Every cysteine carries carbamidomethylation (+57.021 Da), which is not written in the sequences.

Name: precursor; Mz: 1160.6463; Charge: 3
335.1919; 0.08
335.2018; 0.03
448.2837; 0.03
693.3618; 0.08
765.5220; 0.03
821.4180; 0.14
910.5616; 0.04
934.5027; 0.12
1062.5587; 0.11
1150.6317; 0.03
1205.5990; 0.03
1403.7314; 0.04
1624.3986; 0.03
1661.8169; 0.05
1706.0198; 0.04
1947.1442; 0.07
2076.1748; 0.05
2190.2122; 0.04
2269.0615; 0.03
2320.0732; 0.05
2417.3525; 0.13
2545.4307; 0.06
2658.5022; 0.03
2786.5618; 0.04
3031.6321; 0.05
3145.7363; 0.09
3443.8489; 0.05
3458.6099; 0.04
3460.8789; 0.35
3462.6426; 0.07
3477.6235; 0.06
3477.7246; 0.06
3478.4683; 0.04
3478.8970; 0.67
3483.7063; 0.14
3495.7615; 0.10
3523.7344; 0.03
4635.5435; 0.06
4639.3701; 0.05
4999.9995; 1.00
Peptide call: TKLPLIVVQEELIEVLEENQVQLQNMLTSK at M+1 - 0.85
Modified residues: none
Elemental formula: C154H264N38O50S
Monoisotopic mass: 3477.9004 Da
Intensity explained: 43%
Bond coverage: 11 of 29
Neutral mass: 3478.917 Da (M+1 peak)
Stretches of unproven order: T1-V7, V8-L16, Q20-V21, N25-M26, T28-K30
Peak annotations:
335.1919; 0.08 = y3+
335.2018; 0.03 = unknown
448.2837; 0.03 = unknown
693.3618; 0.08 = y6+
765.5220; 0.03 = b7+
821.4180; 0.14 = y7+
910.5616; 0.04 = unknown
934.5027; 0.12 = y8+
1062.5587; 0.11 = y9+
1150.6317; 0.03 = b20-H2O++
1205.5990; 0.03 = unknown
1403.7314; 0.04 = y12+
1624.3986; 0.03 = unknown
1661.8169; 0.05 = y14+
1706.0198; 0.04 = unknown
1947.1442; 0.07 = b17+
2076.1748; 0.05 = b18+
2190.2122; 0.04 = b19+
2269.0615; 0.03 = unknown
2320.0732; 0.05 = unknown
2417.3525; 0.13 = b21+
2545.4307; 0.06 = b22+
2658.5022; 0.03 = b23+
2786.5618; 0.04 = b24+
3031.6321; 0.05 = b26+
3145.7363; 0.09 = unknown
3443.8489; 0.05 = unknown
3458.6099; 0.04 = unknown
3460.8789; 0.35 = unknown
3462.6426; 0.07 = unknown
3477.6235; 0.06 = unknown
3477.7246; 0.06 = unknown
3478.4683; 0.04 = unknown
3478.8970; 0.67 = p+
3483.7063; 0.14 = unknown
3495.7615; 0.10 = unknown
3523.7344; 0.03 = unknown
4635.5435; 0.06 = unknown
4639.3701; 0.05 = unknown
4999.9995; 1.00 = unknown

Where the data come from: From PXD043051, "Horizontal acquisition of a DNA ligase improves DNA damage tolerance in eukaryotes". This sample is of Adineta vaga origin. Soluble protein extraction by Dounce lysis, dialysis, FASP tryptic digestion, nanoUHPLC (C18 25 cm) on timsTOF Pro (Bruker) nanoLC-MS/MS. The protease here was trypsin. Instrument = timsTOF Pro.